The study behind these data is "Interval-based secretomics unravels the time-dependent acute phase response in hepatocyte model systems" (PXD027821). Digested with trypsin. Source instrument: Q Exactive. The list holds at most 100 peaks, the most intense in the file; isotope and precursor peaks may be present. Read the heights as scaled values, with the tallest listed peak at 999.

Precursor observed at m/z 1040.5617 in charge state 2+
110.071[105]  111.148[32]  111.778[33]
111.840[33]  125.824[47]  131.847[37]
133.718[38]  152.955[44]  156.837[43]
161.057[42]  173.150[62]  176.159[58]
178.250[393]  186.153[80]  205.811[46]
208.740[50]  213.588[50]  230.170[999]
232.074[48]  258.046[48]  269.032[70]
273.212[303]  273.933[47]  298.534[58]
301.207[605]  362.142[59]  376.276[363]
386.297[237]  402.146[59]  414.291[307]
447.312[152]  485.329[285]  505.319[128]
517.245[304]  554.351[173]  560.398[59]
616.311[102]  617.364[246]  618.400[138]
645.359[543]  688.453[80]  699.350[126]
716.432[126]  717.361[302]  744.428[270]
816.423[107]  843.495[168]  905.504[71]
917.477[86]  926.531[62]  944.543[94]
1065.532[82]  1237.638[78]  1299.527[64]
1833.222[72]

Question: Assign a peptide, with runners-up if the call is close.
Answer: (tmt)-AIAC(cam)VVTAC(cam)SAELEK(tmt) (prob. 99%)

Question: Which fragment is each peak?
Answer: 230.170 intact tag, 232.074 int(AC(cam)), 273.212 a1, 301.207 b1, 376.276 y1, 386.297 a2, 414.291 b2, 485.329 b3, 505.319 y2, 617.364 a4, 618.400 y3, 645.359 b4, 716.432 a5, 744.428 b5, 843.495 b6, 926.531 b7-18, 944.543 b7, 1237.638 y9

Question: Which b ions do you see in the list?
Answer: b1, b2, b3, b4, b5, b6 and b7.

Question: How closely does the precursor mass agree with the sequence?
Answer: Using the theoretical m/z of 1040.5628, one obtains an error of -1.0 ppm.

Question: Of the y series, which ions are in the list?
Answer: y1, y2, y3 and y9.

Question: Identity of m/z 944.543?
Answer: m/z 944.543, ion b7, the first 7 residues (AIACVVT), charge 1+.